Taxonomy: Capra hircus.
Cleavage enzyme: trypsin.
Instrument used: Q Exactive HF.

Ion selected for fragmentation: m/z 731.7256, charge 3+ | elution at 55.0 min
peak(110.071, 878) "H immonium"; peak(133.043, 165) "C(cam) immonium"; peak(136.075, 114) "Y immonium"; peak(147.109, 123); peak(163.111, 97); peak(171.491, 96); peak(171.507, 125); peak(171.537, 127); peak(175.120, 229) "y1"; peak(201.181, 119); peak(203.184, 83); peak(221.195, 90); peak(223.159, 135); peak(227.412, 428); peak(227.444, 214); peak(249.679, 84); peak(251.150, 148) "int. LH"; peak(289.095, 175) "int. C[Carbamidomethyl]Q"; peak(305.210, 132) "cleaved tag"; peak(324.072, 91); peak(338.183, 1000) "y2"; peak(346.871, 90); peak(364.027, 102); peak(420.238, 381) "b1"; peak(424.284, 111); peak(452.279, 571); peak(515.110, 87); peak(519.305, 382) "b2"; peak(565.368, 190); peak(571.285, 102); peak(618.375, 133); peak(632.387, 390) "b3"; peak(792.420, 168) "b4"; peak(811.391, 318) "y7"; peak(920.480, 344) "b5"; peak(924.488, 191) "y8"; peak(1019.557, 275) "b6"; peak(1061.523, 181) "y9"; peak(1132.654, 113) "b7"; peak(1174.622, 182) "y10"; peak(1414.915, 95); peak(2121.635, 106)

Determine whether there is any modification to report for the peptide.
Yes, an iTRAQ 8-plex tag on the N-terminus and carbamidomethylation on C4.

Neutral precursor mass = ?
2192.155 Da. Working: subtract the proton mass 1.00728 from the m/z, then multiply by 3.

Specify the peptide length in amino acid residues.
16 amino acid residues.

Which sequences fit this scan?
[iTRAQ8plex]-DVIC[Carbamidomethyl]QVLHLGTVTDYR (very high, 99%)